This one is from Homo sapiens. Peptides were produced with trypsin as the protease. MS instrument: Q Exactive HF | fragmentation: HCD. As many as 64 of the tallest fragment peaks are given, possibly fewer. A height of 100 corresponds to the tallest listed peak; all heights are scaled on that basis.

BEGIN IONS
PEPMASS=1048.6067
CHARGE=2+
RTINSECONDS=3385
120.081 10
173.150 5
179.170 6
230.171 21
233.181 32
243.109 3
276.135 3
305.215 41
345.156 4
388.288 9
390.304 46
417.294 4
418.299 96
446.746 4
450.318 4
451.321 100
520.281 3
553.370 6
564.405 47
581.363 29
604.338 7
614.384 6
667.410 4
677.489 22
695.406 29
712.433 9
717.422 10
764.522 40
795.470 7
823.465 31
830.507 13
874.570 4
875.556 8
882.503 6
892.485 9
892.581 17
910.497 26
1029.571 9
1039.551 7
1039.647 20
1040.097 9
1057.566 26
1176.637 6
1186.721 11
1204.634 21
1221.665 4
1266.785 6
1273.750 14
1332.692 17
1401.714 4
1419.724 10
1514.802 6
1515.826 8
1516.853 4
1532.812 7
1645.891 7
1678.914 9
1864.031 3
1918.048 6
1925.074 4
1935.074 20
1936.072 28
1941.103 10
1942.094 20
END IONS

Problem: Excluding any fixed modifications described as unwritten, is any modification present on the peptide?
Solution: Yes. To report: a TMTpro tag on the N-terminus and a TMTpro tag on K12.

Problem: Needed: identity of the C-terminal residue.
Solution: That is lysine (K).

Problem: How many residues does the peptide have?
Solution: The peptide is 12 residues long.

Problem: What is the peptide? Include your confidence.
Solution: [+304.2071]-IYNQSFFQSLLK[+304.2071] [very high]

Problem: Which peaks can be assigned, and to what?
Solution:
m/z 451.32: y1
m/z 564.41: y2
m/z 677.49: y3
m/z 764.52: y4
m/z 892.58: y5
m/z 1039.65: y6
m/z 1186.72: y7
m/z 1273.75: y8
m/z 1678.91: y11
m/z 418.30: b1
m/z 581.36: b2
m/z 695.41: b3
m/z 823.47: b4
m/z 910.50: b5
m/z 1057.57: b6
m/z 1204.63: b7
m/z 1332.69: b8
m/z 1419.72: b9
m/z 1532.81: b10
m/z 1645.89: b11
m/z 874.57: y5-H2O
m/z 875.56: y5-NH3
m/z 892.49: b5-H2O
m/z 1039.55: b6-H2O
m/z 1401.71: b9-H2O
m/z 1514.80: b10-H2O
m/z 390.30: a1
m/z 553.37: a2
m/z 667.41: a3
m/z 795.47: a4
m/z 882.50: a5
m/z 1029.57: a6
m/z 1176.64: a7
m/z 1040.10: precursor-NH3 2+
m/z 243.11: internal-NQ
m/z 276.14: internal-FQ
m/z 120.08: Imm-F
m/z 305.22: whole tag